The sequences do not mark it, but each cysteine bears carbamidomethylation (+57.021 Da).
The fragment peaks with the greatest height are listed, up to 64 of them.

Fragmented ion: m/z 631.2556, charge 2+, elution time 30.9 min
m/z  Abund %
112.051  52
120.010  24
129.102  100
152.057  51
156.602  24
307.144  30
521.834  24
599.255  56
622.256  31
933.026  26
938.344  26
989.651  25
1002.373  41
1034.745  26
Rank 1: KMTGAGM(+15.99)M(+15.99)DCK
Chance of being right: 60%
Observed mass: 1260.497 Da
Labelled peaks: 307.144 -> y2, 1002.373 -> y9, 129.102 -> y1-H2O, 938.344 -> b9-NH3, 599.255 -> precursor-CH4SO 2+, 622.256 -> precursor-H2O 2+

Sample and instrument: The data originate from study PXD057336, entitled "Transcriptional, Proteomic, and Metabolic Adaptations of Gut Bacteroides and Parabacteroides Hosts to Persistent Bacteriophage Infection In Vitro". Enzymatic digestion was performed using trypsin. The mass spectrometer used was Orbitrap Exploris 480, with HCD as the fragmentation method.